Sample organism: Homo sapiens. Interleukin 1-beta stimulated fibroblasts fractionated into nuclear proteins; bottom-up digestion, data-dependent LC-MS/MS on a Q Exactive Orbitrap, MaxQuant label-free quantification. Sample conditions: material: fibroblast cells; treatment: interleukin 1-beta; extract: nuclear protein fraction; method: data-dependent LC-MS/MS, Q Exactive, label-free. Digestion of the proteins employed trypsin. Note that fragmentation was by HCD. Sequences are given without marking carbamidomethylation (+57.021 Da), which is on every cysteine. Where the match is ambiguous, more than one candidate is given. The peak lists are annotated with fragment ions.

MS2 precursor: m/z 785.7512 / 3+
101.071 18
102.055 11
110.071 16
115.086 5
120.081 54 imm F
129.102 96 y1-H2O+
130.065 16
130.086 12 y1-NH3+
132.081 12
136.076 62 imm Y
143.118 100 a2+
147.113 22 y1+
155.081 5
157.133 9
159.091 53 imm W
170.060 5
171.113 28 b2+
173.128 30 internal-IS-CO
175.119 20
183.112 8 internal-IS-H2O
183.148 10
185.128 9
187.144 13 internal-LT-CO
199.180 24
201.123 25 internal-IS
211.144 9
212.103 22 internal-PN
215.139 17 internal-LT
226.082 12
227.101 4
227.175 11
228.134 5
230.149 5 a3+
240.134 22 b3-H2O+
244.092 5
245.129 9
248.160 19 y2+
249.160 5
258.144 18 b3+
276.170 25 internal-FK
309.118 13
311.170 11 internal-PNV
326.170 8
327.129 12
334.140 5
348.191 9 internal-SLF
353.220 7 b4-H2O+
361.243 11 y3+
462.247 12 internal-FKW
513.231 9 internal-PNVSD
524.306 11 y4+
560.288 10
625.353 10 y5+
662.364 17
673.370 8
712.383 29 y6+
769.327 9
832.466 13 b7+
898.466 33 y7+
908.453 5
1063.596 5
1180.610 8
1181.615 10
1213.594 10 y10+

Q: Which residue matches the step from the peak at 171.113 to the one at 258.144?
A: Gap of 87.031 observed, consistent with residue mass 87.032 for serine (S).

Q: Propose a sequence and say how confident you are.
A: GISLFKWPNVSDIWSTYLTK (almost certain)

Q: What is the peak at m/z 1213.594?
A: m/z 1213.594 is y10+: the last 10 residues (SDIWSTYLTK), charge 1+.

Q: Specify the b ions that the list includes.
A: b2, b3 and b7.

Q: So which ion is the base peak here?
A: The peak at m/z 143.118 is the ion a2+, which here means the first 2 residues (GI), charge 1+, minus CO.